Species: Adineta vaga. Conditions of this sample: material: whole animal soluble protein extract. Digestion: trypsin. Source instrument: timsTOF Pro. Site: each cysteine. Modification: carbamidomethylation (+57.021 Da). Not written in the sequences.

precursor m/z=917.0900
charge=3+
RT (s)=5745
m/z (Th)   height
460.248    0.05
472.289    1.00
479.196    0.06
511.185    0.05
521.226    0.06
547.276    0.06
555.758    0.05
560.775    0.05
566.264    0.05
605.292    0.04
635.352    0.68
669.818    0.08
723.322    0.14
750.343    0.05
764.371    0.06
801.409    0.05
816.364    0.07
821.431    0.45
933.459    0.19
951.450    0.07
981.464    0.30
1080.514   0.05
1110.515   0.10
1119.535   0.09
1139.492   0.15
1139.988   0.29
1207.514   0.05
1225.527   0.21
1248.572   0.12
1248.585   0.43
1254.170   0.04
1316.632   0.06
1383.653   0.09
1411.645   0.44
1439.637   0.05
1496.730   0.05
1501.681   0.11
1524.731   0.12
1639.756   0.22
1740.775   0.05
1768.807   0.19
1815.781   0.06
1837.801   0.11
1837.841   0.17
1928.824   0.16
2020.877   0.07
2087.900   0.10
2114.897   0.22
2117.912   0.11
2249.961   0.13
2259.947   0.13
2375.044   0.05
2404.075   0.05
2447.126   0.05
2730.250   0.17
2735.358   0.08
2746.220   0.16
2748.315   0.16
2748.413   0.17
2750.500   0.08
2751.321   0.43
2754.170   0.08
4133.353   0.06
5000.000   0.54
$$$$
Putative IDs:
#1 GWNDHLPLWEYLDECWYPSIR, probability 0.99
Molecular formula: C129H173N31O35S
Precursor mass error: +1.8 ppm
Matched intensity: 62%
Bond coverage: 12 of 20
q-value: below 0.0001
Peak identities:
y4: 472.289
y5: 635.352
y6: 821.431
b11: 1411.645
b10: 1248.585
y7: 981.464
b17^2+ isotope: 1139.988
b13: 1639.756
b16: 2114.897
y9: 1225.527
b8: 933.459
b14: 1768.807
b15: 1928.824
b17^2+: 1139.492
b6: 723.322
b17-H2O: 2259.947
b12: 1524.731
y11: 1501.681
y8: 1110.515
b9: 1119.535
a11: 1383.653
y10^2+: 669.818
int(EYLD): 521.226
int(WEY): 479.196
y9-H2O: 1207.514
a12: 1496.730
b18: 2375.044
y8^2+: 555.758